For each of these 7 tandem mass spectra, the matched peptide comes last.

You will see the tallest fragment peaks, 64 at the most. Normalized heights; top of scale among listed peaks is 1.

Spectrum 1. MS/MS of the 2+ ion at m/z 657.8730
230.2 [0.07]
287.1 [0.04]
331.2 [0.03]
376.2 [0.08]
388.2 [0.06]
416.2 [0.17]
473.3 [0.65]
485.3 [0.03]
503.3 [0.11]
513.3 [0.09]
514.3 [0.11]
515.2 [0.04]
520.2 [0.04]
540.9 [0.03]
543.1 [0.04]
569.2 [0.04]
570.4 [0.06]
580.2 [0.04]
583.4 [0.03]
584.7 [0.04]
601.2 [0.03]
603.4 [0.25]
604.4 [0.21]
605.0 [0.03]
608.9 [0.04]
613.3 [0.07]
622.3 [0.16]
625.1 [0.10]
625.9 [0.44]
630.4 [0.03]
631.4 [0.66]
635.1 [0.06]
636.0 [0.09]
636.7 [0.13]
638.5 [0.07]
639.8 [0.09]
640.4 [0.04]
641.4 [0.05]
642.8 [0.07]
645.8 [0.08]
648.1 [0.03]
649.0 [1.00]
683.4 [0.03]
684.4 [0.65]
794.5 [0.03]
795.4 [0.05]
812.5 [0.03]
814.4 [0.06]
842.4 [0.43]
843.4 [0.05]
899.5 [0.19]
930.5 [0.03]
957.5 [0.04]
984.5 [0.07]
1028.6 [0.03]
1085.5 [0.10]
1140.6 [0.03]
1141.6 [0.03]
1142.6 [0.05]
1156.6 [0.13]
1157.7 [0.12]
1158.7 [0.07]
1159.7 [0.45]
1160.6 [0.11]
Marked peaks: 376.2 = y1 +K[TMT6plex] | 473.3 = y2 +P | 684.4 = y4 +PN | 812.5 = y5 +Q | 899.5 = y6 +S | 1028.6 = y7 +E | 287.1 = b1 +[TMT6plex]-G | 416.2 = b2 +E | 503.3 = b3 +S | 631.4 = b4 +Q | 842.4 = b6 +PN | 570.4 = y3-NH3 | 795.4 = y5-NH3 | 485.3 = b3-H2O | 613.3 = b4-H2O | 388.2 = a2 | 603.4 = a4 | 814.4 = a6 | 649.0 = parent-H2O++ | 843.4 = b6 isotope
Peptide: [TMT6plex]-GESQPNPK[TMT6plex]
Match confidence: high
Lower-ranked matches: n/a
PTMs: a TMT 6/10/11-plex tag on the N-terminus and a TMT 6/10/11-plex tag on K8
Elemental formula: C51[13C]8H97N13[15N]2O18
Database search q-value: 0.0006
Cleavage: one end was not made by the enzyme
Order taken from the database: P5-N6

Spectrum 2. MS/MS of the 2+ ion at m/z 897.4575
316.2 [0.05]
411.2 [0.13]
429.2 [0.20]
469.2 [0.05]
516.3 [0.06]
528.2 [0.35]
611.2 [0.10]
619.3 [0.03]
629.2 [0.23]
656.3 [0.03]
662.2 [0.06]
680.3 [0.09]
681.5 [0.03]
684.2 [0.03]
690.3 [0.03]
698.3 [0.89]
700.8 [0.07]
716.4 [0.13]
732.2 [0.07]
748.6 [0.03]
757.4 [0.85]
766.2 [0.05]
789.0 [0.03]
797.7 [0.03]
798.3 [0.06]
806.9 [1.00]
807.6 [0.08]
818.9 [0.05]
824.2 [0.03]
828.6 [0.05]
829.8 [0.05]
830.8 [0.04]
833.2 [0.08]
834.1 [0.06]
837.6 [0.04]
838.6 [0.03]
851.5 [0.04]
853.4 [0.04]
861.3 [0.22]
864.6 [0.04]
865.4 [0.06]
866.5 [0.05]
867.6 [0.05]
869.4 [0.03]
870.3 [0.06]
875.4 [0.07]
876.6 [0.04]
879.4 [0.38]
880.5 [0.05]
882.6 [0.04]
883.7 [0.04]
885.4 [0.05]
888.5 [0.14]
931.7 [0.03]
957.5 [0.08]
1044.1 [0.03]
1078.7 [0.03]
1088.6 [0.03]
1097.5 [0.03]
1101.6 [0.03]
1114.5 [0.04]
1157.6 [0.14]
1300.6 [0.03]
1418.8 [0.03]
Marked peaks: 429.2 = b2 +[TMT6plex]-QA | 516.3 = b3 +S | 828.6 = b6 +PSQ | 957.5 = b7 +E | 1157.6 = b9 +SI | 619.3 = y5-H2O | 1418.8 = y13-H2O | 411.2 = b2-H2O | 888.5 = parent-H2O++
Peptide: [TMT6plex]-QASPSQESIDQLVY
Match confidence: fairly high
Lower-ranked matches: n/a
PTMs: a TMT 6/10/11-plex tag on the N-terminus
Elemental formula: C75[13C]4H125N18[15N]O28
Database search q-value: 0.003
Cleavage: one end was not made by the enzyme
Order taken from the database: Q1-A2, P4-Q6, S8-I9, D10-Y14

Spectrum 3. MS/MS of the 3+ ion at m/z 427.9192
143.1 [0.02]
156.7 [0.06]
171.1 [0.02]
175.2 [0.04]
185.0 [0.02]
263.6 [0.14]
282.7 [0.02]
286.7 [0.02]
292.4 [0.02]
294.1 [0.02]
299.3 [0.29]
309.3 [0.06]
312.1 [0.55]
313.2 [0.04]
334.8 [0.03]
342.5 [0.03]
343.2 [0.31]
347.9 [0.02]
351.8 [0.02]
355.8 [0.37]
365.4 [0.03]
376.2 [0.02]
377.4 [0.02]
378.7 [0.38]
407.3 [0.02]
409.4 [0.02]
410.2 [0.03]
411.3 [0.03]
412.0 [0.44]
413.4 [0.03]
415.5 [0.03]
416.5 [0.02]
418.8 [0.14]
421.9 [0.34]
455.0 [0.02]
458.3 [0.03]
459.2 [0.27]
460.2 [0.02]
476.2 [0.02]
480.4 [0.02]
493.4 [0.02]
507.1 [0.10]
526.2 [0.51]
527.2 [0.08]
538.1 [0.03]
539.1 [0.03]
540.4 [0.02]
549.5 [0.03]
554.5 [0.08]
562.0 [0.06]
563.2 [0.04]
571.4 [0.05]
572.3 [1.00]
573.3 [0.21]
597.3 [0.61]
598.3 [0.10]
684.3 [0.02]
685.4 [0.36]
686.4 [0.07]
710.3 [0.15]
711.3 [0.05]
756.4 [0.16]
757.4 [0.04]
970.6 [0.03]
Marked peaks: 175.2 = y1 +R | 312.1 = y2 +H | 526.2 = y4 +VD | 263.6 = y4++ | 597.3 = y5 +A | 299.3 = y5++ | 710.3 = y6 +L | 355.8 = y6++ | 412.0 = y7++ +I | 459.2 = b3 +[TMT6plex]-GTA | 572.3 = b4 +I | 685.4 = b5 +L | 343.2 = b5++ | 756.4 = b6 +A | 378.7 = b6++ | 970.6 = b8 +VD | 294.1 = y2-H2O | 421.9 = parent-H2O+++ | 460.2 = b3 isotope | 527.2 = y4 isotope | 573.3 = b4 isotope | 598.3 = y5 isotope | 686.4 = b5 isotope | 711.3 = y6 isotope | 757.4 = b6 isotope
Peptide: [TMT6plex]-GTAILAVDHR
Match confidence: high
Lower-ranked matches: n/a
PTMs: a TMT 6/10/11-plex tag on the N-terminus
Elemental formula: C53[13C]4H97N16[15N]O16
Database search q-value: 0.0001
Cleavage: one end was not made by the enzyme
Order taken from the database: G1-A3, V7-D8

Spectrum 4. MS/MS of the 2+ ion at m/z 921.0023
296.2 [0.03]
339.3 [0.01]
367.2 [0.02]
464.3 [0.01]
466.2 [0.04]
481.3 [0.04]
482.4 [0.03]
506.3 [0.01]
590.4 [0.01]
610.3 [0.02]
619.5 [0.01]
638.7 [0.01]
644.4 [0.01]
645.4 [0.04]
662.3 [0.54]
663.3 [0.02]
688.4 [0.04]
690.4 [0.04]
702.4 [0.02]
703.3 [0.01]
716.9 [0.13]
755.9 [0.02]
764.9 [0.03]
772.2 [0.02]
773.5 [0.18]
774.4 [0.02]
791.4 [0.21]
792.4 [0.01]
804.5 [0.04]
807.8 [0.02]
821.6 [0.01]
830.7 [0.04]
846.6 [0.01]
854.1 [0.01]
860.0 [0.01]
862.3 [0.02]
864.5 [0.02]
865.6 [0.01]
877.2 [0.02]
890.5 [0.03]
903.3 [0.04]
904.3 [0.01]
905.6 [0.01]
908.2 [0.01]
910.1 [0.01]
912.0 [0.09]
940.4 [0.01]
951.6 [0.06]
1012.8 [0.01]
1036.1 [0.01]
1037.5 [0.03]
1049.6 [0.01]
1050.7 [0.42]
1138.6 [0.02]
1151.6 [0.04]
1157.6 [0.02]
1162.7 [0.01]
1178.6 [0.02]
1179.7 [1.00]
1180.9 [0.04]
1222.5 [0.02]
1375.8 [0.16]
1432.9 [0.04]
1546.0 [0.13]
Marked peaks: 296.2 = y2 +NY | 466.2 = y4 +GL | 662.3 = y6 +PV | 791.4 = y7 +E | 890.5 = y8 +V | 1037.5 = y9 +F | 1151.6 = y10 +N | 690.4 = b4 | 804.5 = b5 +N | 951.6 = b6 +F | 1050.7 = b7 +V | 1179.7 = b8 +E | 1375.8 = b10 +PV | 1432.9 = b11 +G | 1546.0 = b12 +L | 645.4 = y6-NH3 | 773.5 = y7-H2O | 912.0 = parent-H2O++ | 663.3 = y6 isotope | 792.4 = y7 isotope | 1180.9 = b8 isotope
Peptide: [TMT6plex]-LYLANFVEPVGLNY
Match confidence: high
Lower-ranked matches: n/a
PTMs: a TMT 6/10/11-plex tag on the N-terminus
Elemental formula: C86[13C]4H134N17[15N]O23
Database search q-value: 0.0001
Cleavage: one end was not made by the enzyme
Order taken from the database: L1-A4, P9-V10, N13-Y14

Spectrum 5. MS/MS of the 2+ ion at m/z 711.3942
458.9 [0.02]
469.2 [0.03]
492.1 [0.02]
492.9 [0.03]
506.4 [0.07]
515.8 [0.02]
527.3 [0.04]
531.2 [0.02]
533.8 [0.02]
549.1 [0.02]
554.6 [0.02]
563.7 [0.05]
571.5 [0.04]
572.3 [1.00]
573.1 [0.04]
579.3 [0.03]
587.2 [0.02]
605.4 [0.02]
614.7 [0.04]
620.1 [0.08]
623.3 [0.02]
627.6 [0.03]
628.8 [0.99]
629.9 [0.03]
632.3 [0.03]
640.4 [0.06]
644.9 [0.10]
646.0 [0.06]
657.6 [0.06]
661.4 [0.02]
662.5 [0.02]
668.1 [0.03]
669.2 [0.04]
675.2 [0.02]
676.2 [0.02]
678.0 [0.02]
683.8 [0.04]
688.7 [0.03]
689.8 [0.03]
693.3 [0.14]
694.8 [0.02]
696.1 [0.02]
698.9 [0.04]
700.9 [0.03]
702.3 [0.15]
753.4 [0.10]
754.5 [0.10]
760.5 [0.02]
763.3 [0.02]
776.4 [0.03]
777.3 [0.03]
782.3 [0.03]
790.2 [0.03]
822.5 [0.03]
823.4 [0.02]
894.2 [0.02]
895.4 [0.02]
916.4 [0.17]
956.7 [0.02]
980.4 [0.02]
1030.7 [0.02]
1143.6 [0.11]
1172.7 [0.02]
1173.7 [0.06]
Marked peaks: 506.4 = y4 | 531.2 = b3 +[TMT6plex]-ATE | 632.3 = b4 +T | 760.5 = b5 +Q | 916.4 = b7 +GV | 1030.7 = b8 +N | 1143.6 = b9 +L | 702.3 = parent-H2O++
Peptide: [TMT6plex]-ATETQGVNLLF
Match confidence: fairly high
Lower-ranked matches: n/a
PTMs: a TMT 6/10/11-plex tag on the N-terminus
Elemental formula: C61[13C]4H105N14[15N]O20
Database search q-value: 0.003
Cleavage: one end was not made by the enzyme
Order taken from the database: A1-E3, G6-V7, L10-F11

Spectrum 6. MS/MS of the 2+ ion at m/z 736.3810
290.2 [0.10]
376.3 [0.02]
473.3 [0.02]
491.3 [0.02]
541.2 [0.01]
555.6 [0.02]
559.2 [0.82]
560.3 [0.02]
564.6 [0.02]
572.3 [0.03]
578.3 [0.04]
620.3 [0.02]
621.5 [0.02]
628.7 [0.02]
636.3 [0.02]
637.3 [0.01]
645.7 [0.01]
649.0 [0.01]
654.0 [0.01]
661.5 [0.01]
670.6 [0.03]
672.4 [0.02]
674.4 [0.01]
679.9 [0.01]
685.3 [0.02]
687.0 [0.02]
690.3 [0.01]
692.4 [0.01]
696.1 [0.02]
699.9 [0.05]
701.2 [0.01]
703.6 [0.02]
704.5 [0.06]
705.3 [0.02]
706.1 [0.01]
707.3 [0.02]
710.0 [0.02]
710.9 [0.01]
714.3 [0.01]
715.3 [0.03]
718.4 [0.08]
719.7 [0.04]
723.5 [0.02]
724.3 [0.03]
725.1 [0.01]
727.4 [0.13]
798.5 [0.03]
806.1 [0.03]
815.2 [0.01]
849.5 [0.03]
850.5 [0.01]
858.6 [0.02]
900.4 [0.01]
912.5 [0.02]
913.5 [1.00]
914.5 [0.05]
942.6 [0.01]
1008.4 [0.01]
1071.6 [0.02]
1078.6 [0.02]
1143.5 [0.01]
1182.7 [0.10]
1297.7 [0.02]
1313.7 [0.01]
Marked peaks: 290.2 = y2 +DR | 559.2 = y5 +PGD | 572.3 = b4 | 798.5 = b6 +LI | 913.5 = b7 +D | 1182.7 = b10 +PGD | 1297.7 = b11 +D | 727.4 = parent-H2O++ | 560.3 = y5 isotope | 914.5 = b7 isotope
Peptide: [TMT6plex]-VGGELIDPGDDR
Match confidence: high
Lower-ranked matches: n/a
PTMs: a TMT 6/10/11-plex tag on the N-terminus
Elemental formula: C59[13C]4H103N16[15N]O23
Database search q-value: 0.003
Cleavage: one end was not made by the enzyme
Order taken from the database: V1-E4, P8-D10

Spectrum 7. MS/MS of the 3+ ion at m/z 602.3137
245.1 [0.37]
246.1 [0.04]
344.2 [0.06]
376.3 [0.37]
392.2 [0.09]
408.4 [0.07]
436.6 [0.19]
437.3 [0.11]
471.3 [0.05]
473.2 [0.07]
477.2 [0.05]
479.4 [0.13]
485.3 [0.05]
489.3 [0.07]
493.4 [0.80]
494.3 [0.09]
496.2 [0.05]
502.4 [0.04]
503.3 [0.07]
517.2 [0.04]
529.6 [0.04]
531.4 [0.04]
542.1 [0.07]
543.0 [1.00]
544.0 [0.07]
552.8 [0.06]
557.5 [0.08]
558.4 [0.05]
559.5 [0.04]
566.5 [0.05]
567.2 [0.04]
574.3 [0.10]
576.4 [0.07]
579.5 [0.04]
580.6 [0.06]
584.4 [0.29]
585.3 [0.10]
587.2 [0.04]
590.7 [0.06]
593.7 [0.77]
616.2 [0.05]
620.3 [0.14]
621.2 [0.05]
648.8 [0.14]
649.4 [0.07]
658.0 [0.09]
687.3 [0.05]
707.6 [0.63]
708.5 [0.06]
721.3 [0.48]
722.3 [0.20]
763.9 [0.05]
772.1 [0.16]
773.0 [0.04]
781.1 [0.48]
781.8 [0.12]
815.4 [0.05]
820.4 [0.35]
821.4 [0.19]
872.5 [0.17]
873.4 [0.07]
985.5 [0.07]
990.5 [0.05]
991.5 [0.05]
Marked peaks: 245.1 = y2 +PE | 392.2 = y3 +F | 620.3 = y5 +EV | 721.3 = y6 +T | 820.4 = y7 +V | 990.5 = y9 +GL | 616.2 = b3 +[TMT6plex]-EAW | 687.3 = b4 +A | 815.4 = b5 +Q | 872.5 = b6 +G | 985.5 = b7 +L | 493.4 = b7++ | 543.0 = b8++ +V | 593.7 = b9++ +T | 658.0 = b10++ +E | 707.6 = b11++ +V | 781.1 = b12++ +F | 473.2 = y4-H2O | 584.4 = b9-H2O++ | 648.8 = b10-H2O++ | 772.1 = b12-H2O++ | 621.2 = y5 isotope | 722.3 = y6 isotope | 821.4 = y7 isotope | 873.4 = b6 isotope
Peptide: [TMT6plex]-EAWAQGLVTEVFPE
Match confidence: fairly high
Lower-ranked matches: n/a
PTMs: a TMT 6/10/11-plex tag on the N-terminus
Elemental formula: C81[13C]4H126N17[15N]O25
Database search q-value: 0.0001
Cleavage: one end was not made by the enzyme
Order taken from the database: E1-W3, P13-E14

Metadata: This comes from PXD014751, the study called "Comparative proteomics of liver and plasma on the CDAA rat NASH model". The sample analysed here came from Rattus norvegicus. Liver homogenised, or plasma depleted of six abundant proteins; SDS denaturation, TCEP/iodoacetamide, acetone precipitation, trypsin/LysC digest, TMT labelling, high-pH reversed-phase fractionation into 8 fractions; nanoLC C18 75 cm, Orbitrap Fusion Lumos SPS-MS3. The digest was prepared with trypsin. Instrument: Orbitrap Fusion Lumos; fragmentation: CID. Expect fragment mass errors of up to 0.5 m/z.